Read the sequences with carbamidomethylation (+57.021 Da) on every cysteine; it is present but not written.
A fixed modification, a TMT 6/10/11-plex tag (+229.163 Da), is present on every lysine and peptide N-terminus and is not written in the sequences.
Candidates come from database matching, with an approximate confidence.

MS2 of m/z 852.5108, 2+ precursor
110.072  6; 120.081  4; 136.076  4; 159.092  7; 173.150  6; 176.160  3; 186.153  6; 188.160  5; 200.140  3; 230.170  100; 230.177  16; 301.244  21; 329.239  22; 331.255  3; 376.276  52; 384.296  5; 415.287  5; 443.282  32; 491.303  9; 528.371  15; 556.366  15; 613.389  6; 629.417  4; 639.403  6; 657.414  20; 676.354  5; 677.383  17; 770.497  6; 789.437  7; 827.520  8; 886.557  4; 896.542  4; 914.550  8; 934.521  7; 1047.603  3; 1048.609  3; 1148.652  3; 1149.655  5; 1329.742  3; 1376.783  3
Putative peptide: VNLTLGSIWDK (99%)
PTMs: only the fixed ones
Molecular formula: C73[13C]8H132N16[15N]2O21
Monoisotopic mass: 1703.0024 Da
Precursor mass error: +2.8 ppm
Cleavages seen: 10 of 10
Source protein: Isoform 2 of Neutral alpha-glucosidase AB (GANAB, Q14697-2)
Protein positions: 192-202
Protein's organism: Homo sapiens
Precursor neutral mass: 1703.007 Da
Order not shown by the fragments: none
Ions assigned:
376.276: y1
491.303: y2
677.383: y3
934.521: y6
1047.603: y7
1148.652: y8
329.239: b1
443.282: b2
556.366: b3
657.414: b4
770.497: b5
827.520: b6
914.550: b7
639.403: b4-H2O
896.542: b7-H2O
301.244: a1
415.287: a2
528.371: a3
629.417: a4
886.557: a7
159.092: immonium W
230.170: tag ion
1048.609: y7 iso1

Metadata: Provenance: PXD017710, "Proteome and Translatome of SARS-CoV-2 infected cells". The material is from Homo sapiens. Sample details: run type: fraction series; material: cells; fraction: 7. The peptides come from proteins digested with trypsin. MS2 spectra: HCD, acquired on Q Exactive HF.